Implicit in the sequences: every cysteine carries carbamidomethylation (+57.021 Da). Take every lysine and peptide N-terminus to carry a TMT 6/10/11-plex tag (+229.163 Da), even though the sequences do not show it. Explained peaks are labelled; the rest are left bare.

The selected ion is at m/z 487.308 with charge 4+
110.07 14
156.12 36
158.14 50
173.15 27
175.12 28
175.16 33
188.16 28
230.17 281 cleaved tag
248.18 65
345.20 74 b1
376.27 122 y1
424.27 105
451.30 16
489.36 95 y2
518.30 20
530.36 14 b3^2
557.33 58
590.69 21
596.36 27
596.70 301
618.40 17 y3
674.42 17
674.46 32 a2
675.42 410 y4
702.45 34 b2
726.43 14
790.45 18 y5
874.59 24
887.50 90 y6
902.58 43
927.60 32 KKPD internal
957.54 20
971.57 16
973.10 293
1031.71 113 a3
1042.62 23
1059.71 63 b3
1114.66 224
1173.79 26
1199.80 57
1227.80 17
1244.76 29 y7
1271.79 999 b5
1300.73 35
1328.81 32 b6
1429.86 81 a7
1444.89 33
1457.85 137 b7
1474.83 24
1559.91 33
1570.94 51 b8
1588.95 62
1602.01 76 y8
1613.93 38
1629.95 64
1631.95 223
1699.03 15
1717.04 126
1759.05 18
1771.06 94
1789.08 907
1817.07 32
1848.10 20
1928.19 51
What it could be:
* DKKPDGELK [0.99]
Modifications: only the fixed ones
Formula: C76[13C]16H156N16[15N]4O24
Backbone bonds with an ion: 8 of 8
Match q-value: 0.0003
Neutral mass: 1945.203 Da

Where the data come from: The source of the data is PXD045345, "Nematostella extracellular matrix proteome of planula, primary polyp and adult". The sample was prepared from Nematostella vectensis. Recorded for this sample: material: decellularized mesoglea (extracellular matrix). The peptides come from proteins digested with trypsin. The instrument in this experiment was Q Exactive.